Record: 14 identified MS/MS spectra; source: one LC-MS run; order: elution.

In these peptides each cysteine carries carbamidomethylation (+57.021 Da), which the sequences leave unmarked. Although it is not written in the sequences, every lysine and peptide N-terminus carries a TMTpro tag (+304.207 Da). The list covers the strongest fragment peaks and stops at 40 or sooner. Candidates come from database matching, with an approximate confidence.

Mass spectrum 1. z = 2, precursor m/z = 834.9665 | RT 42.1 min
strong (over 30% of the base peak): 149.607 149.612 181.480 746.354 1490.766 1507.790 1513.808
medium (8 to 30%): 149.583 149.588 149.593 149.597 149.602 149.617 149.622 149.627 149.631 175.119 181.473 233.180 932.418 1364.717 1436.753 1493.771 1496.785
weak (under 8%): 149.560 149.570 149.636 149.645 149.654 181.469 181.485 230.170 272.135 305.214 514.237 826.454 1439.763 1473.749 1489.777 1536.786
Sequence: KGEGASNQNR
Match probability: 90%
Could also be: none in contention
Mods: only the fixed ones; Theoretical neutral mass: 1667.9200 Da; Mass error: -0.9 ppm; Backbone bonds with an ion: 3 of 9; Observed mass: 1667.918 Da; Order not shown by the fragments: G2-E3, G4-N9
Fragment assignments:
- 175.119: y1 +R
- 746.354: y7
- 932.418: y9 +GE
- 272.135: y2-NH3
- 514.237: y4-NH3
- 826.454: prec-NH3 2+
- 305.214: cleaved tag

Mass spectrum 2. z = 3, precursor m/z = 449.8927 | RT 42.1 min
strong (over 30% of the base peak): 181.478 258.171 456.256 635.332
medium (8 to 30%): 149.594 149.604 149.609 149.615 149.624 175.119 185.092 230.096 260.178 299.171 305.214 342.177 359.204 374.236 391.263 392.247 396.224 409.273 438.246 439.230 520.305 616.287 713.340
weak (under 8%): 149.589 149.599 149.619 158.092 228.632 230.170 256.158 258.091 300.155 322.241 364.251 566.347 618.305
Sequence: SQDPCPPSR
Match probability: 99%
Could also be: none in contention
Mods: only the fixed ones; Theoretical neutral mass: 1346.6573 Da; Mass error: -0.8 ppm; Backbone bonds with an ion: 7 of 8; Observed mass: 1346.656 Da; Order not shown by the fragments: P7-S8
Fragment assignments:
- 175.119: y1 +R
- 359.204: y3 +PS
- 456.256: y4 +P
- 228.632: y4 2+
- 616.287: y5 +C
- 713.340: y6 +P
- 392.247: b1 +S
- 520.305: b2 +Q
- 635.332: b3 +D
- 158.092: y1-NH3
- 342.177: y3-NH3
- 438.246: y4-H2O
- 439.230: y4-NH3
- 618.305: b3-NH3
- 364.251: a1
- 185.092: int PS
- 230.096: int PC-CO
- 258.091: int PC
- 305.214: cleaved tag

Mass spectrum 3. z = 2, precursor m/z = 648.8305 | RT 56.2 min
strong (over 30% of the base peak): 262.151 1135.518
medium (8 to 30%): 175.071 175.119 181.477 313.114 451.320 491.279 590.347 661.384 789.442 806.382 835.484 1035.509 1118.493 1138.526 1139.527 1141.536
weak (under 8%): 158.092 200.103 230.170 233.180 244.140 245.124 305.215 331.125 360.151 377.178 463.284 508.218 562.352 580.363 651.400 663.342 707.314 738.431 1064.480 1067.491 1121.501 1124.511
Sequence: GEVAQMDSR
Match probability: 99%
Could also be: none in contention
Mods: only the fixed ones; Theoretical neutral mass: 1295.6464 Da; Mass error: +0.0 ppm; Backbone bonds with an ion: 7 of 8; Observed mass: 1295.646 Da; Order not shown by the fragments: G1-E2
Fragment assignments:
- 175.119: y1 +R
- 262.151: y2 +S
- 377.178: y3 +D
- 508.218: y4 +M
- 707.314: y6 +AQ
- 806.382: y7 +V
- 491.279: b2 +GE
- 590.347: b3 +V
- 661.384: b4 +A
- 789.442: b5 +Q
- 1035.509: b7 +MD
- 158.092: y1-NH3
- 244.140: y2-H2O
- 245.124: y2-NH3
- 360.151: y3-NH3
- 463.284: a2
- 562.352: a3
- 200.103: int AQ
- 305.215: cleaved tag

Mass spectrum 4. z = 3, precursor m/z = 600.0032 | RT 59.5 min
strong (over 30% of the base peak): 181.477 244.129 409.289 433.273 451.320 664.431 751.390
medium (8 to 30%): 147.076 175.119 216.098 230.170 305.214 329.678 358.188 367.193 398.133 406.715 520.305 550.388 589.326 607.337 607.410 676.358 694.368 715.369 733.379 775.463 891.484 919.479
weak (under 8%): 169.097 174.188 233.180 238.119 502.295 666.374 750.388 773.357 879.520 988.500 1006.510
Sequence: QSSSGPASQGGVK
Match probability: 99%
Could also be: none in contention
Mods: only the fixed ones; Theoretical neutral mass: 1796.9878 Da; Mass error: -0.0 ppm; Backbone bonds with an ion: 11 of 12; Observed mass: 1796.988 Da; Order not shown by the fragments: P6-A7
Fragment assignments:
- 451.320: y1 +K
- 550.388: y2 +V
- 607.410: y3 +G
- 664.431: y4 +G
- 879.520: y6 +SQ
- 433.273: b1 +Q
- 520.305: b2 +S
- 607.337: b3 +S
- 694.368: b4 +S
- 751.390: b5 +G
- 919.479: b7 +PA
- 1006.510: b8 +S
- 775.463: y5-NH3
- 502.295: b2-H2O
- 589.326: b3-H2O
- 676.358: b4-H2O
- 733.379: b5-H2O
- 988.500: b8-H2O
- 666.374: a4
- 891.484: a7
- 169.097: int PA
- 216.098: int SQ
- 305.214: cleaved tag

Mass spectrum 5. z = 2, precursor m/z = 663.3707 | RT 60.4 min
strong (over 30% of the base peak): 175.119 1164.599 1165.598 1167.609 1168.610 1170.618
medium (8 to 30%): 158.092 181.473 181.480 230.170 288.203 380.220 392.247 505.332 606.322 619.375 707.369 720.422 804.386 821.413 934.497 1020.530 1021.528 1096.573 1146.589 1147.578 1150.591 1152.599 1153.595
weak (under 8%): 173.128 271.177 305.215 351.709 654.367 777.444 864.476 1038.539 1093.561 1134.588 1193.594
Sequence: SLNTGSSSIR
Match probability: 99%
Could also be: none in contention
Mods: only the fixed ones; Theoretical neutral mass: 1324.7271 Da; Mass error: -0.2 ppm; Backbone bonds with an ion: 8 of 9; Observed mass: 1324.727 Da; Order not shown by the fragments: none
Fragment assignments:
- 175.119: y1 +R
- 288.203: y2 +I
- 606.322: y6
- 707.369: y7 +T
- 821.413: y8 +N
- 934.497: y9 +L
- 392.247: b1 +S
- 505.332: b2 +L
- 619.375: b3 +N
- 720.422: b4 +T
- 777.444: b5 +G
- 864.476: b6 +S
- 1038.539: b8 +SS
- 158.092: y1-NH3
- 271.177: y2-NH3
- 804.386: y8-NH3
- 1020.530: b8-H2O
- 1134.588: b9-NH3
- 654.367: prec-H2O 2+
- 305.215: cleaved tag
- 1021.528: b8-H2O isotope

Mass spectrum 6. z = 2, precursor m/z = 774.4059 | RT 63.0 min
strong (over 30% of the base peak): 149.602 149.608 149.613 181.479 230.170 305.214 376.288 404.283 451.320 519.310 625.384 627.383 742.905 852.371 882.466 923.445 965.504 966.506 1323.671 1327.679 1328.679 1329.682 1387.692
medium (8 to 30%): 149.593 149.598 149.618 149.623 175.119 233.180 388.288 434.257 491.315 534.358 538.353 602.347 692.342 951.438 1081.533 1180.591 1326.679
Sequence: VDM(ox)PCSSK
Match probability: 99%
Could also be: none in contention
Mods: oxidation on M3; Theoretical neutral mass: 1546.7980 Da; Mass error: -0.5 ppm; Backbone bonds with an ion: 6 of 7; Observed mass: 1546.797 Da; Order not shown by the fragments: P4-C5
Fragment assignments:
- 451.320: y1 +K
- 538.353: y2 +S
- 625.384: y3 +S
- 882.466: y5 +PC
- 404.283: b1 +V
- 519.310: b2 +D
- 965.504: y6-CH4SO
- 602.347: b3-CH4SO
- 376.288: a1
- 491.315: a2
- 305.214: cleaved tag
- 966.506: y6-CH4SO isotope

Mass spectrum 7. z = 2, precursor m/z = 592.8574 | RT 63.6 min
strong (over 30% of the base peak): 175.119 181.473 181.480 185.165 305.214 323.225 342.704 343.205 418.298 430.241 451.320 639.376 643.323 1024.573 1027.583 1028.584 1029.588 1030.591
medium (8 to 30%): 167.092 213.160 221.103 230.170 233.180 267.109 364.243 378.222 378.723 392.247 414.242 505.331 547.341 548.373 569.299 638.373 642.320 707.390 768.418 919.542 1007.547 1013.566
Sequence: LEHAAALR
Match probability: 90%
Could also be: none in contention
Mods: only the fixed ones; Theoretical neutral mass: 1183.6998 Da; Mass error: +0.4 ppm; Backbone bonds with an ion: 4 of 7; Observed mass: 1183.700 Da; Order not shown by the fragments: H3-A4, A5-L7
Fragment assignments:
- 175.119: y1 +R
- 638.373: y6
- 418.298: b1 +L
- 547.341: b2 +E
- 378.222: b4 2+ +HA
- 305.214: cleaved tag

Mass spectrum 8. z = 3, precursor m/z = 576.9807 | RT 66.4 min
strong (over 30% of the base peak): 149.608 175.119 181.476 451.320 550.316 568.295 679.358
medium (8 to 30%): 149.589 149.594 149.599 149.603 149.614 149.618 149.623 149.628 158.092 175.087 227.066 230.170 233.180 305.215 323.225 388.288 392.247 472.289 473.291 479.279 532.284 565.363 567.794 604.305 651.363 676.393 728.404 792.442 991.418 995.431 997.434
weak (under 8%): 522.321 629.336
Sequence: SSAELEDQNK
Match probability: 99%
Could also be: none in contention
Mods: only the fixed ones; Theoretical neutral mass: 1727.9187 Da; Mass error: +0.9 ppm; Backbone bonds with an ion: 7 of 9; Observed mass: 1727.920 Da; Order not shown by the fragments: E6-Q8
Fragment assignments:
- 451.320: y1 +K
- 565.363: y2 +N
- 392.247: b1 +S
- 479.279: b2 +S
- 550.316: b3 +A
- 679.358: b4 +E
- 792.442: b5 +L
- 676.393: y3-NH3
- 522.321: a3
- 651.363: a4
- 305.215: cleaved tag

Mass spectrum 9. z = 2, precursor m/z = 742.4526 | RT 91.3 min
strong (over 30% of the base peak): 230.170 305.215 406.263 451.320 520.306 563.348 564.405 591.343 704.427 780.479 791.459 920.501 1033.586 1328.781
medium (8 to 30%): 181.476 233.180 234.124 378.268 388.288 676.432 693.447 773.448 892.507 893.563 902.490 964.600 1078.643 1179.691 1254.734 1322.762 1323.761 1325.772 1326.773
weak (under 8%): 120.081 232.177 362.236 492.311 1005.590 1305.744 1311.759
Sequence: TNAISEIK
Match probability: 99%
Could also be: none in contention
Mods: only the fixed ones; Theoretical neutral mass: 1482.8903 Da; Mass error: +0.2 ppm; Backbone bonds with an ion: 7 of 7; Observed mass: 1482.891 Da; Order not shown by the fragments: none
Fragment assignments:
- 451.320: y1 +K
- 564.405: y2 +I
- 693.447: y3 +E
- 780.479: y4 +S
- 893.563: y5 +I
- 964.600: y6 +A
- 1078.643: y7 +N
- 406.263: b1 +T
- 520.306: b2 +N
- 591.343: b3 +A
- 704.427: b4 +I
- 791.459: b5 +S
- 920.501: b6 +E
- 1033.586: b7 +I
- 773.448: b5-H2O
- 902.490: b6-H2O
- 378.268: a1
- 492.311: a2
- 563.348: a3
- 676.432: a4
- 892.507: a6
- 1005.590: a7
- 305.215: cleaved tag

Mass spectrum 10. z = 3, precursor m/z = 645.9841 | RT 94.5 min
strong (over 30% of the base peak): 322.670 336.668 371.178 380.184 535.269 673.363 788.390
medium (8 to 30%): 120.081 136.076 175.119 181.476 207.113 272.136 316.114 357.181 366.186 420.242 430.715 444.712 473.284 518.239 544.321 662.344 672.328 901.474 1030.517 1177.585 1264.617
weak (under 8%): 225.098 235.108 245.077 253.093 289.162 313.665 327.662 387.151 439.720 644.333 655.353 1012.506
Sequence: DDHSFELDEAALNR
Match probability: 99%
Could also be: none in contention
Mods: only the fixed ones; Theoretical neutral mass: 1934.9295 Da; Mass error: +0.5 ppm; Backbone bonds with an ion: 12 of 13; Observed mass: 1934.930 Da; Order not shown by the fragments: A11-L12
Fragment assignments:
- 175.119: y1 +R
- 289.162: y2 +N
- 473.284: y4 +AL
- 544.321: y5 +A
- 673.363: y6 +E
- 788.390: y7 +D
- 901.474: y8 +L
- 1030.517: y9 +E
- 1177.585: y10 +F
- 1264.617: y11 +S
- 420.242: b1 +D
- 535.269: b2 +D
- 672.328: b3 +H
- 336.668: b3 2+
- 380.184: b4 2+ +S
- 518.239: b6 2+ +FE
- 272.136: y2-NH3
- 655.353: y6-H2O
- 1012.506: y9-H2O
- 327.662: b3-H2O 2+
- 371.178: b4-H2O 2+
- 444.712: b5-H2O 2+
- 644.333: a3
- 207.113: int SF-CO
- 225.098: int HS
- 235.108: int SF
- 245.077: int DE
- 253.093: int DH
- 316.114: int DEA
- 387.151: int DEAA
- 120.081: imm F

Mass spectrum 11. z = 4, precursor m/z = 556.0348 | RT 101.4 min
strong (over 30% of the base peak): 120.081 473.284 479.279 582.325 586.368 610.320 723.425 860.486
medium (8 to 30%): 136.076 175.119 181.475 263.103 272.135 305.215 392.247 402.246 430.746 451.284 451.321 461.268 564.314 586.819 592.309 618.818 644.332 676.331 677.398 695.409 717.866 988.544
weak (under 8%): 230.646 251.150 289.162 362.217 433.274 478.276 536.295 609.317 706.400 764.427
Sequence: SSMLFDTM(ox)QHHLALNR
Match probability: 99%
Could also be: none in contention
Mods: oxidation on M8; Theoretical neutral mass: 2220.1104 Da; Mass error: -0.2 ppm; Backbone bonds with an ion: 13 of 15; Observed mass: 2220.110 Da; Order not shown by the fragments: L4-F5, T7-M8
Fragment assignments:
- 175.119: y1 +R
- 289.162: y2 +N
- 402.246: y3 +L
- 473.284: y4 +A
- 586.368: y5 +L
- 723.425: y6 +H
- 362.217: y6 2+
- 860.486: y7 +H
- 430.746: y7 2+
- 988.544: y8 +Q
- 618.818: y10 2+ +TM(ox)
- 676.331: y11 2+ +D
- 392.247: b1 +S
- 479.279: b2 +S
- 610.320: b3 +M
- 272.135: y2-NH3
- 706.400: y6-NH3
- 586.819: y10-CH4SO 2+
- 644.332: y11-CH4SO 2+
- 461.268: b2-H2O
- 592.309: b3-H2O
- 451.284: a2
- 582.325: a3
- 251.150: int HL
- 263.103: int FD
- 120.081: imm F
- 305.215: cleaved tag

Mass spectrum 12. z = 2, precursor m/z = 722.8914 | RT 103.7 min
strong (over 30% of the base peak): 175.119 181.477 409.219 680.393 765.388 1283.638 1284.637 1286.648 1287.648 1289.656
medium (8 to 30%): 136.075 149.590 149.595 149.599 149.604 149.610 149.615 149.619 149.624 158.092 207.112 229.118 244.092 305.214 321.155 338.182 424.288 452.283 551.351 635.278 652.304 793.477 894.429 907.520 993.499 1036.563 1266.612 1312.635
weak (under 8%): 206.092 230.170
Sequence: FVELNEAYR
Match probability: 99%
Could also be: none in contention
Mods: only the fixed ones; Theoretical neutral mass: 1443.7683 Da; Mass error: -0.0 ppm; Backbone bonds with an ion: 8 of 8; Observed mass: 1443.768 Da; Order not shown by the fragments: none
Fragment assignments:
- 175.119: y1 +R
- 338.182: y2 +Y
- 409.219: y3 +A
- 652.304: y5 +NE
- 765.388: y6 +L
- 894.429: y7 +E
- 993.499: y8 +V
- 452.283: b1 +F
- 551.351: b2 +V
- 680.393: b3 +E
- 793.477: b4 +L
- 907.520: b5 +N
- 1036.563: b6 +E
- 158.092: y1-NH3
- 321.155: y2-NH3
- 635.278: y5-NH3
- 424.288: a1
- 136.075: imm Y
- 305.214: cleaved tag

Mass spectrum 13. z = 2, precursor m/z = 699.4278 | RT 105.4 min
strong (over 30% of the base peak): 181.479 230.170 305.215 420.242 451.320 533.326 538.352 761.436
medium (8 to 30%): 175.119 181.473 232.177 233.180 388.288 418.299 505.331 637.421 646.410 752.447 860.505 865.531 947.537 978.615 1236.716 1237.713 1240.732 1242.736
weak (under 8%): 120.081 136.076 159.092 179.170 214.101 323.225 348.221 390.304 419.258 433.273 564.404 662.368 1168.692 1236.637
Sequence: DLLDVSK
Match probability: 99%
Could also be: none in contention
Mods: only the fixed ones; Theoretical neutral mass: 1396.8423 Da; Mass error: -0.9 ppm; Backbone bonds with an ion: 6 of 6; Observed mass: 1396.841 Da; Order not shown by the fragments: none
Fragment assignments:
- 451.320: y1 +K
- 538.352: y2 +S
- 637.421: y3 +V
- 752.447: y4 +D
- 865.531: y5 +L
- 433.273: y5 2+
- 978.615: y6 +L
- 420.242: b1 +D
- 533.326: b2 +L
- 646.410: b3 +L
- 761.436: b4 +D
- 860.505: b5 +V
- 947.537: b6 +S
- 505.331: a2
- 305.215: cleaved tag

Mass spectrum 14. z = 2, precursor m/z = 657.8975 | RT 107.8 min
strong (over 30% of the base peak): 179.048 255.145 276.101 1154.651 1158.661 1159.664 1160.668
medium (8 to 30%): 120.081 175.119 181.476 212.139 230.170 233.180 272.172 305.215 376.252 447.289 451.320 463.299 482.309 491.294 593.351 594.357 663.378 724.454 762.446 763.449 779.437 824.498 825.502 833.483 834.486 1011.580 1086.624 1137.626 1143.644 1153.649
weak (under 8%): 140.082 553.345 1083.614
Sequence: WTAVAPLPR
Match probability: 99%
Could also be: none in contention
Mods: only the fixed ones; Theoretical neutral mass: 1313.7780 Da; Mass error: +1.8 ppm; Backbone bonds with an ion: 6 of 8; Observed mass: 1313.780 Da; Order not shown by the fragments: T2-A3, P6-L7
Fragment assignments:
- 175.119: y1 +R
- 272.172: y2 +P
- 482.309: y4 +PL
- 553.345: y5 +A
- 824.498: y8 +TAV
- 491.294: b1 +W
- 663.378: b3 +TA
- 762.446: b4 +V
- 833.483: b5 +A
- 255.145: y2-NH3
- 463.299: a1
- 305.215: cleaved tag

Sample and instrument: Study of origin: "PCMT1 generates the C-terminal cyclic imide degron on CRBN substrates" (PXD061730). The study's record names Homo sapiens and Mus musculus. Sample details: run type: fraction series; material: hippocampus; tmt channels: wild type and Crbn knockout mice (4 each); fraction: 7. Protein cleavage by trypsin. The spectra come from Orbitrap Eclipse, and fragmentation was by HCD.